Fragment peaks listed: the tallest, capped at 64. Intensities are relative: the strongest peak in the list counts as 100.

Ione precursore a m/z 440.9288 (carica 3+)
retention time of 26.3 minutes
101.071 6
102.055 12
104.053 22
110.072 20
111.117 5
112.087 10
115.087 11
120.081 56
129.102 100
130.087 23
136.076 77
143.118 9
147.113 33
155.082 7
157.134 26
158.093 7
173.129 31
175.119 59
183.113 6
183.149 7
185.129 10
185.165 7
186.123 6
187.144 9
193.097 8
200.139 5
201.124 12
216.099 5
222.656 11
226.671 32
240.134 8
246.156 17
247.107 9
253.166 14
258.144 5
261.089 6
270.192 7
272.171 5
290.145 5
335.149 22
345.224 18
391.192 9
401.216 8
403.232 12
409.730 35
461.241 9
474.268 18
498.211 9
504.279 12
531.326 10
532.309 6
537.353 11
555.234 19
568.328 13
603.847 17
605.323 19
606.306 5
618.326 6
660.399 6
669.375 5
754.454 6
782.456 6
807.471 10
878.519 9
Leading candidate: IAGSLAFKDAAKK via the M+1 peak [probable, 90%]
Modified residues: none
Chemical formula: C60H102N16O17
Intensity explained: 32%
Bonds covered: 7 of 12
Annotated peaks: 147.113 -> y1 | 532.309 -> y5 | 660.399 -> y6 | 807.471 -> y7 | 878.519 -> y8 | 568.328 -> y11^2+ | 603.847 -> y12^2+ | 185.129 -> b2 | 129.102 -> y1-18 | 130.087 -> y1-17 | 258.144 -> y5-17^2+ | 157.134 -> a2 | 216.099 -> internal-AGS | 120.081 -> imm. F

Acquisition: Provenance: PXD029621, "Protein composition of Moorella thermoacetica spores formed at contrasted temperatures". The specimen is from Moorella thermoacetica ATCC 39073. Sample conditions: strain: ATCC 39073; material: spores; treatment: sporulation at 55 °C; medium: meat liver agar; extract: total spore protein extract. The digest was prepared with trypsin. Instrument = Exactive Plus; fragmentation = HCD.